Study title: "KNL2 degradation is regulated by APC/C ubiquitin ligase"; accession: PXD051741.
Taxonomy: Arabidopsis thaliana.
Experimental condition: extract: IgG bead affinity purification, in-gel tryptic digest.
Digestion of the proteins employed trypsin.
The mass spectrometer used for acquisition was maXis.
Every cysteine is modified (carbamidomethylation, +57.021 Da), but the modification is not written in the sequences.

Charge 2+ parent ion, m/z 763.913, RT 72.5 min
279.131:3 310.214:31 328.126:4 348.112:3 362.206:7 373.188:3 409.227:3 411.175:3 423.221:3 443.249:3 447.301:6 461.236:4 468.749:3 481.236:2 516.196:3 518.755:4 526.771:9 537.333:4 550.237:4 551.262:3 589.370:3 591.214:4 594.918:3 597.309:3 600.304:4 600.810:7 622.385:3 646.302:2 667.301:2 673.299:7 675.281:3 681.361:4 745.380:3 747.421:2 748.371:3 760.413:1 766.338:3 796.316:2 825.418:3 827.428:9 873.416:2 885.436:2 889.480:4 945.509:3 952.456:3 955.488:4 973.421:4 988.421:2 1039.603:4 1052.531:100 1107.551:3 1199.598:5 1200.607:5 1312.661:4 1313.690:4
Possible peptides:
1. LTLFPQFMFNLR [favoured]
Peaks accounted for: 310.21 -> b3-H2O, 362.21 -> internal TLF, 373.19 -> internal FPQ, 526.77 -> y8²⁺, 600.30 -> y9²⁺, 827.43 -> y6, 955.49 -> y7, 1052.53 -> y8, 1107.55 -> b9-H2O, 1199.60 -> y9, 1200.61 -> y9 13C